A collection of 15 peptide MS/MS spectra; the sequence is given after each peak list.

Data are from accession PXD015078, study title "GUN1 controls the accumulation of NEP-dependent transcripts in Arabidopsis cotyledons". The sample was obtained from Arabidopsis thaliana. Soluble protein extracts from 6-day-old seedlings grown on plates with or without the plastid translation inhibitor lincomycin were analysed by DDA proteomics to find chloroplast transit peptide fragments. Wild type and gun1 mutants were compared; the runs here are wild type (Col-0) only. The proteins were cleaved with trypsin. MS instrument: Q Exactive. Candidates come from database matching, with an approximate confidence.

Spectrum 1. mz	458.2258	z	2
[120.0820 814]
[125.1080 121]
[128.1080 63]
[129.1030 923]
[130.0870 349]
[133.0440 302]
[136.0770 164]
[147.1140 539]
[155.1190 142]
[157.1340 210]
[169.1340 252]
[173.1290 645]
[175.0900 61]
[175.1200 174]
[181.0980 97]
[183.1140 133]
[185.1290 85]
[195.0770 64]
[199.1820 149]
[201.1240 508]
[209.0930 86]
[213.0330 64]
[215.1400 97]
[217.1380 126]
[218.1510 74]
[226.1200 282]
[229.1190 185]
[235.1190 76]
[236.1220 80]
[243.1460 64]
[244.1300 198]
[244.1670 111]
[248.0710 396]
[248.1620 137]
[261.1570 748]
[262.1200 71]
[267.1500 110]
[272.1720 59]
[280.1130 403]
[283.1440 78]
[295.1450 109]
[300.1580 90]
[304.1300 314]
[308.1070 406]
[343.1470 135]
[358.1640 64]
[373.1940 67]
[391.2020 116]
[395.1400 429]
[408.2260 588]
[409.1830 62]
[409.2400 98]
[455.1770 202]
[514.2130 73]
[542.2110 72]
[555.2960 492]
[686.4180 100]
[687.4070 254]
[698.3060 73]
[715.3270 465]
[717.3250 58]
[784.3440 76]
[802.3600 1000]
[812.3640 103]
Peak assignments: y(1) +K (147.11), y(2) +N (261.16), y(3) +F (408.23), y(4) +F (555.30), y(5) +C[+57.0215] (715.33), y(5)^2 (358.16), y(6) +S (802.36), b(2) +LS (201.12), y(1)-H2O (129.10), y(1)-NH3 (130.09), y(2)-H2O (243.15), y(2)-NH3 (244.13), y(3)-NH3 (391.20), y(5)-NH3 (698.31), y(6)-H2O (784.34), b(2)-H2O (183.11), b(3)-H2O (343.15), a(2) (173.13), int. SC[+57.0215] (248.07), int. FN (262.12), int. FF-CO (267.15), int. C[+57.0215]F-CO (280.11), int. FF (295.15), int. C[+57.0215]F (308.11), int. SC[+57.0215]F (395.14), int. C[+57.0215]FF (455.18), int. SC[+57.0215]FF (542.21), imm. F (120.08), imm. C(cam) (133.04)
Shortlist:
* LSC[+57.0215]FFNK: secure
Precursor mass error: +5.5 ppm; Cleavages seen: 6 of 6

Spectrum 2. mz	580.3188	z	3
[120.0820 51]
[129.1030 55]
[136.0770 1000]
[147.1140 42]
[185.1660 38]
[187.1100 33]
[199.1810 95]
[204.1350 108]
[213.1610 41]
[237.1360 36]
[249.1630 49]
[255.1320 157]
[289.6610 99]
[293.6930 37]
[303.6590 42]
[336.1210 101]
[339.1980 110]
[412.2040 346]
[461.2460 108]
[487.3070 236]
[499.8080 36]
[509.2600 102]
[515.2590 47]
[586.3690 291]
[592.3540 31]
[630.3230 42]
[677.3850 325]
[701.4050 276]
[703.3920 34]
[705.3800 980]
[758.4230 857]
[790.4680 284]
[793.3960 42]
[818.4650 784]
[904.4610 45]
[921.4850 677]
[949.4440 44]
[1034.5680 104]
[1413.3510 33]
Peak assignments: y(1) +K (147.11), y(7) (921.49), y(7)^2 (461.25), y(8) +L (1034.57), b(2) +LV (213.16), b(6) (705.38), b(7) +L (818.47), y(1)-H2O (129.10), y(7)-NH3 (904.46), y(8)-NH3^2 (509.26), a(2) (185.17), imm. Y (136.08)
Shortlist:
* LVTVYELLKEM[+15.9949]QEK: probable
Precursor mass error: +7.1 ppm; Cleavages seen: 4 of 13

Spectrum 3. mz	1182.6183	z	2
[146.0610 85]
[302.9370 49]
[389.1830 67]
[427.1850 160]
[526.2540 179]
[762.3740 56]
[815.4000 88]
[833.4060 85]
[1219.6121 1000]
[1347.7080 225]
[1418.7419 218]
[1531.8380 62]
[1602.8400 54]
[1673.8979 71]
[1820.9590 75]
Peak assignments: y(11) (1219.61), y(12) +K (1347.71), y(13) +A (1418.74), y(14) +L (1531.84), y(15) +A (1602.84), y(16) +A (1673.90), y(17) +F (1820.96), b(7) (762.37), b(8) +A (833.41), b(4)-H2O (427.19), b(5)-H2O (526.25), b(8)-H2O (815.40)
Shortlist:
* DDITVFAALAKPPTSQYVNASR: probable
Precursor mass error: +4.2 ppm; Cleavages seen: 7 of 21

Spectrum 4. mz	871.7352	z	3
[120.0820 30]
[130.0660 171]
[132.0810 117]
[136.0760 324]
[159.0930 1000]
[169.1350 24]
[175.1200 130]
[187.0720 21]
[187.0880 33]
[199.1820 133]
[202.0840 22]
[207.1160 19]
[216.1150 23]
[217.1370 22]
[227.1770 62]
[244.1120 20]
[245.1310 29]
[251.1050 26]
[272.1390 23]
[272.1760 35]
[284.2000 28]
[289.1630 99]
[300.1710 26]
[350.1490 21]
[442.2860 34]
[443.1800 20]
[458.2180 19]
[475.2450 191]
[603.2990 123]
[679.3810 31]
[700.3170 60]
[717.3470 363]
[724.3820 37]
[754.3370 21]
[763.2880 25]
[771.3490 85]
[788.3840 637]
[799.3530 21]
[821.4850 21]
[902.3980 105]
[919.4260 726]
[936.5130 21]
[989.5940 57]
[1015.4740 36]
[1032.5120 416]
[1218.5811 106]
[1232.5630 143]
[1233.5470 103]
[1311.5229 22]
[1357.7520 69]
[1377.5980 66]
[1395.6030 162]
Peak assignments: y(1) +R (175.12), y(2) +N (289.16), y(3) +W (475.25), y(4) +Q (603.30), y(5) +N (717.35), y(6) +A (788.38), y(7) +M (919.43), y(8) +L (1032.51), y(9) +W (1218.58), b(2) +LI (227.18), b(3) +G (284.20), b(12) (1232.56), b(13) +Y (1395.60), y(2)-NH3 (272.14), y(3)-NH3 (458.22), y(5)-NH3 (700.32), y(6)-NH3 (771.35), y(7)-NH3 (902.40), y(8)-NH3 (1015.47), b(13)-H2O (1377.60), a(2) (199.18), int. EG (187.07), int. LM-CO (217.14), int. LM (245.13), int. WL-CO (272.18), int. WL (300.17), int. YW (350.15), imm. Y (136.08), imm. W (159.09)
Shortlist:
* LIGWGTSSEGEDYWLMANQWNR: secure
Precursor mass error: +3.2 ppm; Cleavages seen: 12 of 21

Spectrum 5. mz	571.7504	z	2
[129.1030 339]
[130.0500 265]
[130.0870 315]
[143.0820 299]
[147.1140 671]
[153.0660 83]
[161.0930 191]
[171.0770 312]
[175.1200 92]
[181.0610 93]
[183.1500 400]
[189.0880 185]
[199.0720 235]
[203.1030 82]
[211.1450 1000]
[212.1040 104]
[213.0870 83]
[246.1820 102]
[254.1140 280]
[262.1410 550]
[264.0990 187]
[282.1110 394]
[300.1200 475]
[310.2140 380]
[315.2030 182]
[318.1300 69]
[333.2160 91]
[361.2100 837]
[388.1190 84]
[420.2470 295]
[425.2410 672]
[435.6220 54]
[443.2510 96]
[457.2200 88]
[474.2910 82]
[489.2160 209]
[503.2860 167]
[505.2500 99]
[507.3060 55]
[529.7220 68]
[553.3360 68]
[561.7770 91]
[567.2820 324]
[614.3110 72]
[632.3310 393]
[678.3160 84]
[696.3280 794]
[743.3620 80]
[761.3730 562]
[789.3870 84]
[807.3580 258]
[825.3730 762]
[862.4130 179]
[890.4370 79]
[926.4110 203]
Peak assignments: y(1) +K (147.11), y(2) +V (246.18), y(3) +S (333.22), y(4) +S (420.25), y(5) +M[+15.9949] (567.28), y(6) +E (696.33), y(7) +E (825.37), y(8) +T (926.41), b(1) +[+42.0106]-S (130.05), b(3) +ST (318.13), y(1)-H2O (129.10), y(1)-NH3 (130.09), y(3)-H2O (315.20), y(5)-CH4SO (503.29), y(6)-CH4SO (632.33), y(6)-H2O (678.32), y(7)-CH4SO (761.37), y(7)-H2O (807.36), y(8)-CH4SO (862.41), b(2)-H2O (199.07), b(3)-H2O (300.12), a(2) (189.09)
Shortlist:
* [+42.0106]-SSTEEM[+15.9949]SSVK: secure
Precursor mass error: +4.7 ppm; Cleavages seen: 9 of 9

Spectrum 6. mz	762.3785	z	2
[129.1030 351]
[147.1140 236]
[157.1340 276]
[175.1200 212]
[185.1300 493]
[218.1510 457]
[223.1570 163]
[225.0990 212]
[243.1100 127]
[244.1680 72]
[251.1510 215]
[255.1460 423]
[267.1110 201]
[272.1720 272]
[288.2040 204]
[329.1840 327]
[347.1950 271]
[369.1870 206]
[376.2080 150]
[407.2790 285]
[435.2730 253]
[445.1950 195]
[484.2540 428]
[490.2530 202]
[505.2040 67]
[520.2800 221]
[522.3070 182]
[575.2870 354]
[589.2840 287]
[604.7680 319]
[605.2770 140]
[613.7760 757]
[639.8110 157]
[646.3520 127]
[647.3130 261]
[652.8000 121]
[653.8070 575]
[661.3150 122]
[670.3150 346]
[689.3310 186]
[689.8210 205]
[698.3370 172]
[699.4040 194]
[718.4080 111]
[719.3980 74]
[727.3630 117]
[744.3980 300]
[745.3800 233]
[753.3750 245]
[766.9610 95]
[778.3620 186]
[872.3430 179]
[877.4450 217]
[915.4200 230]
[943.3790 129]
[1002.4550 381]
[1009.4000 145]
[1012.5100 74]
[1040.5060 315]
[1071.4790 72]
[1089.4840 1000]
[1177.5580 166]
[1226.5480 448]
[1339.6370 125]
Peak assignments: y(1) +K (147.11), y(2) +A (218.15), y(3) +E (347.20), y(4) +H (484.25), y(5) +Y (647.31), y(6) +M (778.36), y(7) +H (915.42), y(8) +S (1002.46), y(9) +S (1089.48), y(10) +H (1226.55), y(10)^2 (613.78), y(11) +L (1339.64), y(11)^2 (670.32), b(2) +AL (185.13), b(4) +LH (435.27), b(5) +S (522.31), b(8) +SHM (877.45), b(9) +Y (1040.51), b(10) +H (1177.56), b(10)^2 (589.28), b(11)^2 +E (653.81), b(12)^2 +A (689.33), y(1)-H2O (129.10), y(3)-H2O (329.18), y(9)-H2O (1071.48), y(10)-H2O^2 (604.77), y(11)-H2O^2 (661.32), a(2) (157.13), a(4) (407.28), a(9) (1012.51), precursor-H2O^2 (753.38), int. LH-CO (223.16), int. HS (225.10), int. LH (251.15), int. HE (267.11)
Shortlist:
* ALLHSSHMYHEAK: secure
Precursor mass error: +4.8 ppm; Cleavages seen: 11 of 12

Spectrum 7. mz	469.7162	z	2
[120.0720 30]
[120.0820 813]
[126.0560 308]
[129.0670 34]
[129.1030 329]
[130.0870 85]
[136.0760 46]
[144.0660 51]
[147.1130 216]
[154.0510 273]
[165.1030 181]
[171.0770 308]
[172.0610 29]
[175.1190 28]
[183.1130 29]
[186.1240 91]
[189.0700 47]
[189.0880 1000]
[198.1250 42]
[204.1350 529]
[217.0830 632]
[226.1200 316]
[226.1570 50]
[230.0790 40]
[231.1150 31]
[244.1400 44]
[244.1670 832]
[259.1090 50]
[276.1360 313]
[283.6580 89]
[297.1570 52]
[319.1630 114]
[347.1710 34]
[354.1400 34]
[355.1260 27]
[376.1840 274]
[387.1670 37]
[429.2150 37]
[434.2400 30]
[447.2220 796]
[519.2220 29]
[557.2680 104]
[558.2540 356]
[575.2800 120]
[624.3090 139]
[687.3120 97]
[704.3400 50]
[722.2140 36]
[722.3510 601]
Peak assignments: y(1) +K (147.11), y(2) +G (204.14), y(3) +D (319.16), y(4) +G (376.18), y(5) +A (447.22), y(6) +Q (575.28), y(7) +F (722.35), b(2) +SE (217.08), y(1)-H2O (129.10), y(1)-NH3 (130.09), y(2)-H2O (186.12), y(5)-H2O (429.22), y(6)-H2O (557.27), y(6)-NH3 (558.25), y(7)-H2O (704.34), a(2) (189.09), int. AG (129.07), int. GDG (230.08), int. FQ (276.14), int. FQA (347.17), imm. F (120.08)
Shortlist:
* SEFQAGDGK: secure
Precursor mass error: +4.0 ppm; Cleavages seen: 7 of 8

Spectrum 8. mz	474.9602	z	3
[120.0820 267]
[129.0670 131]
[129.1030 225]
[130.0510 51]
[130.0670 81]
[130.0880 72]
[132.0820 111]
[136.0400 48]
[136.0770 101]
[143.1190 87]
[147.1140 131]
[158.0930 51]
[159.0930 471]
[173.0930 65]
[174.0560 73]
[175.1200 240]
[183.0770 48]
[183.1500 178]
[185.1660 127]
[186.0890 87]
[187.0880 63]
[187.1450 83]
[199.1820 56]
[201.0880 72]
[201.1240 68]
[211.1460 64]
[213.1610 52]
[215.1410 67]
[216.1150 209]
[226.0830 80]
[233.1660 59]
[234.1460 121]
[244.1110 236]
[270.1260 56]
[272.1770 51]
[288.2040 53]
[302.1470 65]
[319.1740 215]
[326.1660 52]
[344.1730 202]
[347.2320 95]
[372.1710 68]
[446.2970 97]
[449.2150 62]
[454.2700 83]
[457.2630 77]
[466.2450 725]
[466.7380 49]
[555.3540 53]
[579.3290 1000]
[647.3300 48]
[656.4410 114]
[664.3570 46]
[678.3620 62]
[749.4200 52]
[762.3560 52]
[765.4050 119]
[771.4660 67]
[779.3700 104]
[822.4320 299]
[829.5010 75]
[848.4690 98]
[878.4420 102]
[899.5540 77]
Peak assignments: y(1) +K (147.11), y(2) +S (234.15), y(3) +L (347.23), y(4) +V (446.30), y(6) +PL (656.44), y(7) +D (771.47), y(8) +K (899.55), y(10)^2 +PI (555.35), b(2) +EA (201.09), y(1)-H2O (129.10), y(1)-NH3 (130.09), y(4)-NH3^2 (215.14), b(2)-H2O (183.08), b(7)-H2O (749.42), a(2) (173.09)
Shortlist:
* EAIPIKDPLVLSK: probable
Precursor mass error: +6.6 ppm; Cleavages seen: 9 of 12

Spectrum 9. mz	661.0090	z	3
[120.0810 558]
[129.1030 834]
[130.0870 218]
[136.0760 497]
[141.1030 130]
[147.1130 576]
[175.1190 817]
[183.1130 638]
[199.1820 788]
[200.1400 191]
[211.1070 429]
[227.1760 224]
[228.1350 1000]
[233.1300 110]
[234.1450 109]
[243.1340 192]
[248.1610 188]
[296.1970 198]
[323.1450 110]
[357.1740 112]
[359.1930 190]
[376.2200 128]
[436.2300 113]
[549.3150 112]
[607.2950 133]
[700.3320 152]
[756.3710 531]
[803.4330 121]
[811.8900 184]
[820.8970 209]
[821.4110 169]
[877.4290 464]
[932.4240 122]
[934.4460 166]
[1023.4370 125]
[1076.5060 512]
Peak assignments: y(1) +K (147.11), y(2) +T (248.16), y(3) +Q (376.22), y(7) (803.43), y(11)^2 (607.30), y(14)^2 +LAN (756.37), y(15)^2 +E (820.90), b(2) +LN (228.14), y(1)-H2O (129.10), y(1)-NH3 (130.09), y(3)-NH3 (359.19), y(15)-H2O^2 (811.89), b(2)-NH3 (211.11), a(2) (200.14), int. LE (243.13), int. ANH (323.15), int. LANH (436.23)
Shortlist:
* LNLELANHGSEANELQTK: secure
Precursor mass error: +7.0 ppm; Cleavages seen: 8 of 17

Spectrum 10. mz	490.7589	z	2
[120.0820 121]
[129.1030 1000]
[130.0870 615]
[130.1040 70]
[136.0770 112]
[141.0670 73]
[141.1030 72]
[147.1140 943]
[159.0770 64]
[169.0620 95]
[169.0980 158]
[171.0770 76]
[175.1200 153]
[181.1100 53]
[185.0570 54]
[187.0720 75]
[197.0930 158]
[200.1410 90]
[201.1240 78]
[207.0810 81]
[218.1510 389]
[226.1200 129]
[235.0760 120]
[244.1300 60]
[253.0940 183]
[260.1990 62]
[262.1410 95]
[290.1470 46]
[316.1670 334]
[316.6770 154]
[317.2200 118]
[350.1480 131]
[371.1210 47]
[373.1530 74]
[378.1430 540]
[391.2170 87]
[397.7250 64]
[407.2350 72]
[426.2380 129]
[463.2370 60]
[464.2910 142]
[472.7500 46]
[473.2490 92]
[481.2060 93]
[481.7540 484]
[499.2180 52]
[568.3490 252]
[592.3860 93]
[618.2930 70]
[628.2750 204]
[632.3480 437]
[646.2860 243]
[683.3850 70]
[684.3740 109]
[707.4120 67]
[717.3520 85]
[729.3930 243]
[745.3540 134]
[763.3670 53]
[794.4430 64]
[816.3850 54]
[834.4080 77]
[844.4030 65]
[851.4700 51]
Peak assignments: y(1) +K (147.11), y(2) +A (218.15), y(3) +V (317.22), y(4) +F (464.29), y(5) +K (592.39), y(6) +D (707.41), y(7) +S (794.44), y(7)^2 (397.73), y(8) +G (851.47), y(8)^2 (426.24), b(2) +EG (187.07), b(7) (763.37), b(8) +A (834.41), y(1)-H2O (129.10), y(1)-NH3 (130.09), y(2)-H2O (200.14), y(2)-NH3 (201.12), b(2)-H2O (169.06), b(4)-H2O (371.12), b(5)-H2O (499.22), b(6)-H2O (646.29), b(7)-H2O (745.35), b(8)-H2O (816.39), a(2) (159.08), precursor-H2O^2 (481.75), int. DK (244.13), imm. F (120.08)
Shortlist:
* EGSDKFVAK: secure
Precursor mass error: +5.9 ppm; Cleavages seen: 8 of 8

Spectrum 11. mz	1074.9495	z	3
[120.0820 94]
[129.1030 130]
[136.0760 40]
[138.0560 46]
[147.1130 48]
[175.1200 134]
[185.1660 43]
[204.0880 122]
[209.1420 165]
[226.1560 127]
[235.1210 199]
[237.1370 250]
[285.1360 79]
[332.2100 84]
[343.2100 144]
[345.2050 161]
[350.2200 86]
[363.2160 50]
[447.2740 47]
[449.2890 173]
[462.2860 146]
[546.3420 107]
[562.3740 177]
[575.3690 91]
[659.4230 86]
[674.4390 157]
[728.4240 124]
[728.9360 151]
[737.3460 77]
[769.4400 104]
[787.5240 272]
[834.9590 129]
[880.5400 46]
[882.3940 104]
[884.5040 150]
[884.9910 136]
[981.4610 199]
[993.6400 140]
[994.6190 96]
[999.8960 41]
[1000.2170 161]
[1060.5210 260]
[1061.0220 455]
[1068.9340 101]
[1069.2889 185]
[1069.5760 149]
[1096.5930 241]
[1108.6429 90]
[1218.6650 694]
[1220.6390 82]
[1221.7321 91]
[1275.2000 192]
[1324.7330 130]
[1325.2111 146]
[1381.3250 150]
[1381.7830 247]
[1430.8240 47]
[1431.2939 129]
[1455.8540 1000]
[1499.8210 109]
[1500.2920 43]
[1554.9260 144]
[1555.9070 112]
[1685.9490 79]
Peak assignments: y(1) +R (175.12), y(7) (880.54), y(8) +L (993.64), y(9) +D (1108.64), y(10) +L (1221.73), y(12) +PH (1455.85), y(12)^2 (728.42), y(13) +V (1554.93), y(14) +M (1685.95), y(19)^2 (1096.59), y(21)^2 +PF (1218.67), y(22)^2 +I (1275.20), y(23)^2 +V (1324.73), y(25)^2 +VL (1430.82), y(26)^3 +H (999.90), b(2) +KP (226.16), b(3) +H (363.22), b(4) +V (462.29), b(5) +L (575.37), b(6) +V (674.44), b(7) +I (787.52), b(14)^2 (769.44), b(15)^2 +M (834.96), b(16)^2 +V (884.50), b(3)-H2O (345.21), precursor-H2O^3 (1068.93), int. HV-CO (209.14), int. PH (235.12), int. HV (237.14), int. HVL (350.22), int. PHVL (447.27), int. HVLV (449.29), int. PHVLV (546.34), int. PHVLVI (659.42), imm. F (120.08)
Shortlist:
* KPHVLVIPFPQSGHMVPHLDLTHQILLR: secure
Precursor mass error: +7.9 ppm; Cleavages seen: 15 of 27

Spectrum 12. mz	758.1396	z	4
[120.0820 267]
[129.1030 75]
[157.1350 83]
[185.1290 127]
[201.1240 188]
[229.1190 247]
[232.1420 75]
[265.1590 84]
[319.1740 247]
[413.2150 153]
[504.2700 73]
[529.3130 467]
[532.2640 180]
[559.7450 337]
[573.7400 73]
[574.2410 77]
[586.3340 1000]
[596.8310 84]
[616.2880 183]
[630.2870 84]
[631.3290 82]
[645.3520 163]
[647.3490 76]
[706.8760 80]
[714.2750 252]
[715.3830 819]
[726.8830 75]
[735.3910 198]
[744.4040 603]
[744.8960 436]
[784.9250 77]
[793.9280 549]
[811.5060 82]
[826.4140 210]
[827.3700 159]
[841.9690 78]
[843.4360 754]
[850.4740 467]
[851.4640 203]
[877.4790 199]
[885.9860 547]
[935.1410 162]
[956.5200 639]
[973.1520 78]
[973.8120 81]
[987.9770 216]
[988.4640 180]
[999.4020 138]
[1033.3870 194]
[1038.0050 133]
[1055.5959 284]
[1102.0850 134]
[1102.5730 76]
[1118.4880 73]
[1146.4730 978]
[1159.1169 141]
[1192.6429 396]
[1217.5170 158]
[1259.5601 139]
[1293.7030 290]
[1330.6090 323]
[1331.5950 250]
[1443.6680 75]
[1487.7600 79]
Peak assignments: y(2) +GR (232.14), y(3) +S (319.17), y(5) +PL (529.31), y(5)^2 (265.16), y(6) +G (586.33), y(7) +E (715.38), y(8) +Q (843.44), y(9) +L (956.52), y(10) +V (1055.60), y(11) +H (1192.64), y(11)^2 (596.83), y(12) +T (1293.70), y(12)^2 (647.35), y(14) +GH (1487.76), y(14)^2 (744.40), y(15)^2 +V (793.93), y(16)^2 +L (850.47), y(17)^2 +A (885.99), y(21)^2 (1102.09), b(2) +ID (229.12), b(6) (714.28), b(7) +I (827.37), b(9) +DG (999.40), b(10) +F (1146.47), b(10)^2 (573.74), b(11) +I (1259.56), b(11)^2 (630.29), b(12) +A (1330.61), b(13) +L (1443.67), b(18)^2 (987.98), y(8)-NH3 (826.41), y(8)-H2O^2 (413.22), y(13)-H2O^2 (706.88), y(14)-H2O^2 (735.39), y(15)-H2O^2 (784.93), y(16)-NH3^2 (841.97), y(17)-NH3^2 (877.48), a(2) (201.12), a(10) (1118.49), int. IA-CO (157.14), int. IA (185.13), imm. F (120.08), b(10)^2 isotope (574.24)
Shortlist:
* IDMGC[+57.0215]HIDGFIALVGHTHVLQEGPLSGR: secure
Precursor mass error: +9.3 ppm; Cleavages seen: 19 of 27; From protein: ERBB-3 BINDING PROTEIN 1 (EBP1, Q96327)

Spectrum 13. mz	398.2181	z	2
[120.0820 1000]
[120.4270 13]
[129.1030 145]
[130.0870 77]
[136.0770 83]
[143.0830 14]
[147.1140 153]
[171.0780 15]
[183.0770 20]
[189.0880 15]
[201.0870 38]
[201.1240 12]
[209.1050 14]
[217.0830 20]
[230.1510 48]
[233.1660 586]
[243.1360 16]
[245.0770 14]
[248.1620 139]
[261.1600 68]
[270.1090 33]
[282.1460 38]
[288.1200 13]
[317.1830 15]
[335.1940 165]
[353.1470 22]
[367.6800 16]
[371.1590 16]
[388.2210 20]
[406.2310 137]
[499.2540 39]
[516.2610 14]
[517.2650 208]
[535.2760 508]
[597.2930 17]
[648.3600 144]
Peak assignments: y(1) +K (147.11), y(2) +T (248.16), y(3) +S (335.19), y(4) +A (406.23), y(5) +E (535.28), y(6) +I (648.36), b(2) +FI (261.16), y(1)-H2O (129.10), y(1)-NH3 (130.09), y(2)-H2O (230.15), y(3)-H2O (317.18), y(4)-H2O (388.22), y(5)-H2O (517.27), a(2) (233.17), int. ST-H2O (171.08), int. EA-H2O (183.08), int. ST (189.09), int. EA (201.09), int. IE (243.14), int. EAS-H2O (270.11), int. EAS (288.12), imm. F (120.08)
Shortlist:
* FIEASTK: secure
Precursor mass error: +5.3 ppm; Cleavages seen: 6 of 6

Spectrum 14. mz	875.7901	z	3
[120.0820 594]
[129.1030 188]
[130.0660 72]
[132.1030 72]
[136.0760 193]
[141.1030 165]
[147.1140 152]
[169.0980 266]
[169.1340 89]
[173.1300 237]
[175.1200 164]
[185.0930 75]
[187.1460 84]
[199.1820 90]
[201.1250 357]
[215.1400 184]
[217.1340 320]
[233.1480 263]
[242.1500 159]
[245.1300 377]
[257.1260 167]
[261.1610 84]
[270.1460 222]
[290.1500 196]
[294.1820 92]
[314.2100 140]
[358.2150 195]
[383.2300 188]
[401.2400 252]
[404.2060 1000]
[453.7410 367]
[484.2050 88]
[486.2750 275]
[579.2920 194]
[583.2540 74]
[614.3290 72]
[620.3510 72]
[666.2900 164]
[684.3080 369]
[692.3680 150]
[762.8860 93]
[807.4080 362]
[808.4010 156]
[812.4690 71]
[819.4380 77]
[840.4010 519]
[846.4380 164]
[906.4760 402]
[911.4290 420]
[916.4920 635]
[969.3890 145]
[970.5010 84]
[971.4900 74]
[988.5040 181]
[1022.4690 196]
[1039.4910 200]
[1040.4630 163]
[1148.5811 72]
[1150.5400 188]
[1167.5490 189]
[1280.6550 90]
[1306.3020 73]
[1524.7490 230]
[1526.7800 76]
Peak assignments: y(1) +K (147.11), y(2) +F (294.18), y(4) +C[+57.0215]E (583.25), y(5) +T (684.31), y(7) +GV (840.40), y(8) +A (911.43), y(9) +Q (1039.49), y(10) +Q (1167.55), y(11) +L (1280.66), y(13) +PF (1524.75), y(13)^2 (762.89), b(2) +TV (201.13), b(3) +L (314.21), b(8) (846.44), b(10) +AA (988.50), y(1)-H2O (129.10), y(5)-H2O (666.29), y(9)-NH3 (1022.47), y(10)-NH3 (1150.54), b(10)-H2O (970.50), b(10)-NH3 (971.49), a(2) (173.13), int. AGQ (257.13), int. LPF (358.22), int. PFLQ (486.28), int. PFLQQ (614.33), imm. F (120.08)
Shortlist:
* TVLFEAGQAALPFLQQAGVTC[+57.0215]EFK: secure
Precursor mass error: +6.7 ppm; Cleavages seen: 14 of 23

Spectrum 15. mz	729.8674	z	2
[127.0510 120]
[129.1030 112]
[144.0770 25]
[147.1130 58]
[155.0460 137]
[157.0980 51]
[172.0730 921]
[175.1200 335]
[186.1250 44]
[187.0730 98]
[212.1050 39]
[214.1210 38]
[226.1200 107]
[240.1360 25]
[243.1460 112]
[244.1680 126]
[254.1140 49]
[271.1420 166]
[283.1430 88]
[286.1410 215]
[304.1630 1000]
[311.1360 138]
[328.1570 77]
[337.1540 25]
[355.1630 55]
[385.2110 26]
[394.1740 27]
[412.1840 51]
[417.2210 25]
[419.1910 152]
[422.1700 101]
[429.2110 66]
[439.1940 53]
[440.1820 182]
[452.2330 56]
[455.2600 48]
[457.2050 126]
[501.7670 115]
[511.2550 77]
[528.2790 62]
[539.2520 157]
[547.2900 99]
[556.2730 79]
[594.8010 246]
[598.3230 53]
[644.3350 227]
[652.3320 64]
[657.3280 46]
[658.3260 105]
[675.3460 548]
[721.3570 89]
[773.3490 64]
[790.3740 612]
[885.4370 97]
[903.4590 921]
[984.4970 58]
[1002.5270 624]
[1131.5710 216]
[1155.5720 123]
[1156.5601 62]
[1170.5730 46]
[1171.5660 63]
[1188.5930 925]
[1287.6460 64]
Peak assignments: y(1) +R (175.12), y(2) +E (304.16), y(3) +D (419.19), y(4) +K (547.29), y(5) +Q (675.35), y(6) +D (790.37), y(7) +L (903.46), y(7)^2 (452.23), y(8) +V (1002.53), y(8)^2 (501.77), y(9) +E (1131.57), y(10) +G (1188.59), y(10)^2 (594.80), y(11)^2 +V (644.34), b(2) +GN (172.07), b(3) +V (271.14), b(5) +GE (457.21), b(6) +V (556.27), b(11) (1155.57), y(5)-NH3 (658.33), y(6)-NH3 (773.35), y(10)-H2O (1170.57), y(10)-NH3 (1171.57), b(2)-NH3 (155.05), b(3)-NH3 (254.11), b(4)-NH3 (311.14), b(5)-H2O (439.19), b(5)-NH3 (440.18), b(6)-NH3 (539.25), b(7)-NH3 (652.33), a(2) (144.08), a(3) (243.15), a(5) (429.21), a(6) (528.28), precursor-NH3^2 (721.36), int. VG-CO (129.10), int. VG (157.10), int. NV-CO (186.13), int. GE (187.07), int. NV (214.12), int. VGE (286.14), int. VGEV (385.21)
Shortlist:
* GNVGEVLDQKDER: secure
Precursor mass error: +6.3 ppm; Cleavages seen: 11 of 12; From protein: ABC transporter E family member 2 (ABCE2, Q8LPJ4)